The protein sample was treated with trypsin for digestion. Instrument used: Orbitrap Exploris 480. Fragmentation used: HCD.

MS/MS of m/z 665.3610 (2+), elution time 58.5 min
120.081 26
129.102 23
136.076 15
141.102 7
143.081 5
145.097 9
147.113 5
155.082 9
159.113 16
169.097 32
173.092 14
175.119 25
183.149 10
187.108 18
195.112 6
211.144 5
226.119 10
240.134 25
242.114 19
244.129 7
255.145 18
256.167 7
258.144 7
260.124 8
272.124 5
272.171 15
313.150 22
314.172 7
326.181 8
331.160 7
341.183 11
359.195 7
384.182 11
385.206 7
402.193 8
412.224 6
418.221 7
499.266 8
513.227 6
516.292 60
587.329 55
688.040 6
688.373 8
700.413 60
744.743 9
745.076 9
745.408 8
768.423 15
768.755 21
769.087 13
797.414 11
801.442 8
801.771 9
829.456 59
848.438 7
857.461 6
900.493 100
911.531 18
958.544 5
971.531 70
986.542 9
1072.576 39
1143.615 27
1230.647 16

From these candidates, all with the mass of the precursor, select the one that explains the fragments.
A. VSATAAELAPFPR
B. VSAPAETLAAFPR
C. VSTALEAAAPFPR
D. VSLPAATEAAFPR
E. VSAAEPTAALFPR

(A)
Matched b and y ion counts: 14 for A, 7 for B, 9 for C, 5 for D and 7 for E.

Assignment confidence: high, 99%
Ion assignments:
* 120.081 = Imm-F
* 143.081 = int(AA)
* 145.097 = int(AT-CO)
* 155.082 = int(AT-H2O)
* 159.113 = a2
* 169.097 = b2-H2O
* 173.092 = int(AT)
* 175.119 = y1
* 187.108 = b2
* 226.119 = int(ATA-H2O)
* 240.134 = b3-H2O
* 242.114 = int(SAT-H2O)
* 244.129 = int(ATA)
* 255.145 = y2-NH3
* 258.144 = b3
* 260.124 = int(SAT)
* 272.124 = int(AAE)
* 272.171 = y2
* 314.172 = int(AEL)
* 331.160 = int(SATA)
* 341.183 = b4-H2O
* 359.195 = b4
* 385.206 = int(AAEL)
* 499.266 = y4-NH3
* 516.292 = y4
* 587.329 = y5
* 700.413 = y6
* 829.456 = y7
* 900.493 = y8
* 971.531 = y9
* 1072.576 = y10
* 1143.615 = y11
* 1230.647 = y12